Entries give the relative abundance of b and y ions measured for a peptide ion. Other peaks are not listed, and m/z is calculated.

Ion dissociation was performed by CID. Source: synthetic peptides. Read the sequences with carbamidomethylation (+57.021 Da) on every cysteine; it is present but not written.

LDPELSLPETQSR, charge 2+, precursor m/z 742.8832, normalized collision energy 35
	229.118  1 = b2
	262.151  1 = y2
	326.171  1 = b3
	359.180  1 = y6++
	390.210  1 = y3
	415.722  1 = y7++
	455.214  3 = b4
	459.238  1 = y8++
	491.257  2 = y4
	515.780  1 = y9++
	568.298  18 = b5
	580.301  1 = y10++
	620.300  4 = y5
	628.828  100 = y11++
	655.330  12 = b6
	686.341  2 = y12++
	717.353  69 = y6
	768.414  39 = b7
	830.437  14 = y7
	865.467  1 = b8
	917.469  24 = y8
	994.509  1 = b9
	1030.553  5 = y9
	1095.557  1 = b10
	1223.615  1 = b11

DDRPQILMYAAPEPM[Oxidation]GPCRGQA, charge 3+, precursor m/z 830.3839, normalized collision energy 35
	275.135  1 = y3
	296.137  2 = y5++
	363.182  2 = b6++
	373.174  2 = y7++
	387.162  5 = b3
	431.236  3 = y4
	484.215  4 = b4
	485.245  7 = b8++
	495.218  35 = y9++
	566.776  11 = b9++
	591.267  3 = y5
	602.295  42 = b10++
	608.266  85 = y11++
	612.274  7 = b5
	637.814  100 = b11++
	643.784  24 = y12++
	679.303  13 = y13++
	686.340  11 = b12++
	688.320  12 = y6
	725.358  20 = b6
	745.341  22 = y7
	750.861  35 = b13++
	826.355  1 = y15++
	838.442  6 = b7
	872.905  6 = b15++
	882.897  7 = y16++
	892.376  8 = y8
	901.416  8 = b16++
	949.942  5 = b17++
	969.482  23 = b8
	989.429  29 = y9
	1003.468  5 = y18++
	1029.958  11 = b18++
	1118.472  7 = y10
	1132.546  11 = b9
	1136.519  10 = b20++
	1187.559  2 = y21++
	1200.548  1 = b21++
	1203.583  12 = b10
	1215.525  66 = y11
	1274.620  48 = b11
	1286.562  12 = y12
	1357.599  4 = y13
	1371.673  2 = b12
	1500.715  10 = b13
	1520.662  1 = y14

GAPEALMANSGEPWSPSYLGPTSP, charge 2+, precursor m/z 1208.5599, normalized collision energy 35
	355.161  1 = b4
	401.203  1 = y4
	426.198  1 = b5
	458.225  7 = y5
	539.282  4 = b6
	571.309  3 = y6
	670.323  5 = b7
	734.372  2 = y7
	741.360  7 = b8
	821.404  1 = y8
	855.403  6 = b9
	918.457  32 = y9
	942.435  5 = b10
	999.456  3 = b11
	1005.489  37 = y10
	1128.499  94 = b12
	1191.568  2 = y11
	1225.552  1 = b13
	1288.621  100 = y12
	1411.631  40 = b14
	1417.663  3 = y13
	1474.685  6 = y14
	1498.663  32 = b15
	1561.717  9 = y15
	1595.716  1 = b16
	1675.760  6 = y16
	1682.748  3 = b17
	1746.797  6 = y17
	1845.811  7 = b18
	1877.837  3 = y18
	1958.895  21 = b19
	1990.922  2 = y19

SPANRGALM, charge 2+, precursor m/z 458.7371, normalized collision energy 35
	150.058  33 = y1
	185.092  16 = b2
	256.129  8 = b3
	263.142  30 = y2
	274.155  1 = y5++
	292.151  1 = b6++
	327.670  9 = b7++
	331.176  2 = y6++
	334.180  3 = y3
	366.695  31 = y7++
	370.172  37 = b4
	384.212  100 = b8++
	391.201  8 = y4
	415.221  46 = y8++
	526.273  12 = b5
	547.302  9 = y5
	583.295  11 = b6
	654.332  59 = b7
	661.345  14 = y6
	732.382  36 = y7
	767.416  80 = b8
	829.435  1 = y8

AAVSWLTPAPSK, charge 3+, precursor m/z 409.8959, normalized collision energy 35
	143.081  100 = b2
	147.113  2 = y1
	166.102  1 = y3++
	234.145  1 = y2
	242.150  29 = b3
	250.147  3 = y5++
	300.671  2 = y6++
	329.182  6 = b4
	331.198  6 = y3
	402.235  7 = y4
	493.769  8 = y9++
	499.287  17 = y5
	515.261  1 = b5
	543.303  32 = y10++
	578.822  1 = y11++
	600.335  1 = y6
	628.345  1 = b6
	713.419  1 = y7
	729.393  1 = b7
	899.499  1 = y8

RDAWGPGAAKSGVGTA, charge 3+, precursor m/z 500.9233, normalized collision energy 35
	172.090  2 = b3++
	191.103  3 = y2
	248.124  6 = y3
	265.130  1 = b4++
	272.135  1 = b2
	293.640  1 = b5++
	310.174  1 = y7++
	342.167  4 = b6++
	343.172  3 = b3
	345.693  4 = y8++
	347.193  3 = y4
	370.677  28 = b7++
	381.211  5 = y9++
	404.214  4 = y5
	406.196  70 = b8++
	409.722  1 = y10++
	441.714  40 = b9++
	458.248  31 = y11++
	486.759  10 = y12++
	491.246  12 = y6
	505.762  1 = b10++
	529.252  19 = b4
	549.278  4 = b11++
	577.789  19 = b12++
	579.799  1 = y13++
	586.273  60 = b5
	615.317  1 = y14++
	619.341  29 = y7
	627.323  46 = b13++
	655.834  37 = b14++
	683.326  1 = b6
	690.378  37 = y8
	706.357  100 = b15++
	740.347  14 = b7
	761.415  7 = y9
	811.385  12 = b8
	818.437  6 = y10
	882.422  12 = b9
	915.489  1 = y11
	972.511  1 = y12
	1010.517  1 = b10

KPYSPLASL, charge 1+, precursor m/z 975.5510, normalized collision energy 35
	290.171  2 = y3
	389.218  4 = b3
	403.255  2 = y4
	476.250  40 = b4
	500.308  58 = y5
	573.303  4 = b5
	587.340  63 = y6
	686.387  28 = b6
	750.403  18 = y7
	757.424  100 = b7
	844.456  97 = b8
	847.456  31 = y8

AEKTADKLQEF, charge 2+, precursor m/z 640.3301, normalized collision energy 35
	201.087  5 = b2
	295.129  7 = y2
	329.182  15 = b3
	390.200  1 = y6++
	423.187  8 = y3
	429.240  3 = b8++
	430.230  19 = b4
	476.243  7 = y8++
	493.269  21 = b9++
	501.267  17 = b5
	536.271  10 = y4
	540.290  100 = y9++
	557.791  84 = b10++
	604.812  12 = y10++
	616.294  38 = b6
	664.366  35 = y5
	744.389  15 = b7
	779.393  26 = y6
	850.430  44 = y7
	857.473  29 = b8
	951.478  82 = y8
	985.531  50 = b9
	1079.573  9 = y9
	1114.574  4 = b10
	1208.616  1 = y10

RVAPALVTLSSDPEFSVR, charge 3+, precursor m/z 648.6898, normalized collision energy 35
	256.177  1 = b2
	274.187  5 = y2
	327.214  6 = b3
	354.232  6 = b7++
	361.219  16 = y3
	367.695  16 = y6++
	404.756  24 = b8++
	424.267  1 = b4
	461.298  42 = b9++
	468.725  2 = y8++
	504.814  66 = b10++
	508.288  9 = y4
	512.241  5 = y9++
	548.330  7 = b11++
	568.783  7 = y10++
	605.843  80 = b12++
	608.388  17 = b6
	619.307  14 = y11++
	637.330  100 = y5
	654.370  1 = b13++
	668.841  1 = y12++
	707.456  30 = b7
	718.891  6 = b14++
	725.383  1 = y13++
	734.383  79 = y6
	760.901  1 = y14++
	792.425  11 = b15++
	808.504  19 = b8
	809.428  11 = y15++
	835.941  5 = b16++
	849.410  46 = y7
	885.475  47 = b17++
	921.588  5 = b9
	936.442  34 = y8
	1008.620  2 = b10
	1023.474  51 = y9
	1095.652  1 = b11
	1136.558  6 = y10
	1210.679  8 = b12
	1237.606  2 = y11

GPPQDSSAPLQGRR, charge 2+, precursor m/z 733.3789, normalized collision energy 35
	252.134  1 = b3
	331.220  1 = y2
	380.193  2 = b4
	388.242  1 = y3
	399.241  2 = y7++
	442.757  1 = y8++
	486.273  100 = y9++
	495.220  16 = b5
	516.300  1 = y4
	543.786  2 = y10++
	582.252  2 = b6
	607.815  1 = y11++
	629.384  1 = y5
	646.323  1 = b13++
	656.342  23 = y12++
	669.284  4 = b7
	704.868  6 = y13++
	726.437  4 = y6
	740.321  1 = b8
	797.474  10 = y7
	837.374  1 = b9
	884.506  2 = y8
	950.458  1 = b10
	971.538  31 = y9
	1078.516  1 = b11
	1086.565  1 = y10
	1135.538  1 = b12
	1214.624  3 = y11
	1291.639  7 = b13
	1311.676  1 = y12